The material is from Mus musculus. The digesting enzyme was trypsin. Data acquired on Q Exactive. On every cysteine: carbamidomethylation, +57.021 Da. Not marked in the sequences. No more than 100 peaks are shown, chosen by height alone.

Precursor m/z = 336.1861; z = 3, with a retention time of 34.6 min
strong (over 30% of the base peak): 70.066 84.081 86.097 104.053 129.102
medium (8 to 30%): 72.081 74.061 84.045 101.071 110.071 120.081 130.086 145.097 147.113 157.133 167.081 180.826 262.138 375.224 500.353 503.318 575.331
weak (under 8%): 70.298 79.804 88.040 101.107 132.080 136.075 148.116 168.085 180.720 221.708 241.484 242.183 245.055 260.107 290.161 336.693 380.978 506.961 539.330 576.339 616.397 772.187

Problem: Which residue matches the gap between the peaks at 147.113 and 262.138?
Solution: The residue mass of aspartate (D) is 115.027, which matches the gap of 115.025.

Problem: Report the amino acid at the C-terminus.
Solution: That is lysine (K).

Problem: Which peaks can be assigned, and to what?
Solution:
147.113 y1 +K
74.061 y1++
262.138 y2 +D
375.224 y3 +L
503.318 y4 +K
616.397 y5 +L
260.107 b2 +MQ
129.102 y1-H2O
130.086 y1-NH3
84.045 imm Q-NH3
84.081 imm K-NH3
86.097 imm L/I
88.040 imm D
101.071 imm Q
101.107 imm K
104.053 imm M
148.116 y1 M+1

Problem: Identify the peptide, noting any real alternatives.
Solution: MQMLKLDK (confidence 99%)

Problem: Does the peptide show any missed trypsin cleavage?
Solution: After K5; 1 in total.

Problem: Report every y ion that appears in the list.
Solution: y1, y2, y3, y4 and y5.